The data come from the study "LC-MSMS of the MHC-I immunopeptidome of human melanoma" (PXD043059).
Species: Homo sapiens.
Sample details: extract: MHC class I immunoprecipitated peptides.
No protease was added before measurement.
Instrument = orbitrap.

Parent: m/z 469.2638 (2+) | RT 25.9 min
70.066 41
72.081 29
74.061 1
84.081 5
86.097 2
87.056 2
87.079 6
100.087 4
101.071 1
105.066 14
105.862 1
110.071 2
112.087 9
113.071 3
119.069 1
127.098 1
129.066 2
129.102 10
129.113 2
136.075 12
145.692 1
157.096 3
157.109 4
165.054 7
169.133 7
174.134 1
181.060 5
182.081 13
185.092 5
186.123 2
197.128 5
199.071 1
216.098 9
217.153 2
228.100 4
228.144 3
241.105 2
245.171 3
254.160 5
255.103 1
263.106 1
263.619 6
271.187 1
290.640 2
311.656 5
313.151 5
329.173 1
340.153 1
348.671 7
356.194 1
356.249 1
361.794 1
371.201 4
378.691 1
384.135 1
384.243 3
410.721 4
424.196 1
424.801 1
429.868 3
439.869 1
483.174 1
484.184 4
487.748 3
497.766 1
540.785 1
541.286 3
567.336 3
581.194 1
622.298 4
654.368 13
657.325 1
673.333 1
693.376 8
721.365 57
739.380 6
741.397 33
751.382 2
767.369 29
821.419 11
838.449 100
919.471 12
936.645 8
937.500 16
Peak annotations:
| m/z | ion |
|---|---|
| 70.07 | immonium P |
| 72.08 | immonium V |
| 110.07 | immonium H |
| 112.09 | immonium R-NH3 |
| 129.11 | immonium R |
| 157.10 | int(PS-CO) |
| 169.13 | a2 |
| 185.09 | int(PS) |
| 197.13 | b2 |
| 217.15 | y2 |
| 371.20 | y7^2 |
| 410.72 | b8^2 |
| 567.34 | y5 |
| 622.30 | int(PSSGRH) |
| 654.37 | y6 |
| 693.38 | a7 |
| 721.37 | b7 |
| 741.40 | y7 |
| 821.42 | y8-NH3 |
| 838.45 | y8 |
Suggested sequence: VPSSGRHVV
Est. probability: 0.99
Also possible: -
PTMs: none
Molecular formula: C40H68N14O12
Backbone bonds with an ion: 6 of 8
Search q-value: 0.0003
Protein's organism: Homo sapiens